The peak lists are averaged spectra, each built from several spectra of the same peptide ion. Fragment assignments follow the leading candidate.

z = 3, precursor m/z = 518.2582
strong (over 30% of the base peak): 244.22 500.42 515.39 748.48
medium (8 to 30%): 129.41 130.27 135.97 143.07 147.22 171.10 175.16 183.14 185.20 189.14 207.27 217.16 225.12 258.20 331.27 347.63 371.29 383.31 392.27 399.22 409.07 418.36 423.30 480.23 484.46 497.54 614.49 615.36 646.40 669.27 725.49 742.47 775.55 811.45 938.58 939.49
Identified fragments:
ion	m/z
y_1 +K	147.22
y_2 +P	244.22
y_3 +S	331.27
y_4 +S	418.36
y_5 +P	515.39
y_5(2+)	258.20
y_6 +V	614.49
y_7 +Q	742.47
y_9 +PV	938.58
y_13(2+)	669.27
b_2 +SE	217.16
b_8	811.45
b_9 +Q	939.49
b_13-H2O(2+)	646.40
a_2	189.14
Leading candidate: SESSHSPVQVPSSPK
Estimated confidence: 0.99
PTMs: none
Chemical formula: C65H105N19O25
Order not shown by the fragments: S1-E2, S3-S6, P7-V8

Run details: Sample from Zea mays. Fragmentation used: HCD. The fragment scans are low resolution (about ±0.5 m/z).